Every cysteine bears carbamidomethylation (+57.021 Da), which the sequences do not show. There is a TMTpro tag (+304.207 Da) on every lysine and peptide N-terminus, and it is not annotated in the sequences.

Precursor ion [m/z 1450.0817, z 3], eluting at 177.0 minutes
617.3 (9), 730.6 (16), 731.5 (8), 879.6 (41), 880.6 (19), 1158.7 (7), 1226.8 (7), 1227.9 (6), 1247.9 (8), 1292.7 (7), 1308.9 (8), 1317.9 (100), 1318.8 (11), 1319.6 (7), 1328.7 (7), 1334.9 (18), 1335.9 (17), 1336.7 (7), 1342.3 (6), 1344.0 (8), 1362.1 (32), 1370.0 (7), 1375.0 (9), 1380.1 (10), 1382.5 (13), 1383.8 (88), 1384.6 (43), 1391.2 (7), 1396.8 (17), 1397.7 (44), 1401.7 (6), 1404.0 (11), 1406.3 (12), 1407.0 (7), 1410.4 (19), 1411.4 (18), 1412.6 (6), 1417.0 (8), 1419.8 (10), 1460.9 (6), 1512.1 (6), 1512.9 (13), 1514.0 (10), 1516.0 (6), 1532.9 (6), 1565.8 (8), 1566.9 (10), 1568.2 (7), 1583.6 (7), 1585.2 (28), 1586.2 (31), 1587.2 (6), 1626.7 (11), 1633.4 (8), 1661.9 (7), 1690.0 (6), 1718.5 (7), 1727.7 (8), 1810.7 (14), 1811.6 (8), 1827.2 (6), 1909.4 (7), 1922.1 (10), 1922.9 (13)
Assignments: [(617.3, "b3 or y5-18"), (730.6, "b4"), (731.5, "b4 13C"), (879.6, "y7"), (880.6, "y7 13C"), (1226.8, "y10"), (1227.9, "y10 13C"), (1370.0, "b23(2+)"), (1382.5, "y25(2+)"), (1410.4, "b24-18(2+)"), (1566.9, "b12-18"), (1626.7, "b28(2+)"), (1922.9, "y35(2+)")]
Best hit: QALIPVDEDGLEPQVCVIELGGTVGDIESMPFIEAFR
Match probability: 0.90
PTMs: only the fixed ones
Theoretical neutral mass: 4347.1979 Da
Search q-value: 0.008
Taxon: Homo sapiens
Observed mass: 4347.223 Da
Order not shown by the fragments: Q1-A2, P5-E12, P13-T23, V24-I27, S29-M30, P31-R37

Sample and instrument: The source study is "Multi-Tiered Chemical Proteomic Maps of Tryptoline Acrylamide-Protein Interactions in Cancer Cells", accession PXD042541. The sample derives from Homo sapiens. Conditions of this sample: strain: Ramos; material: cells. Digestion protease: trypsin. The fragments were produced by CID. Expect fragment mass errors of up to 0.5 m/z.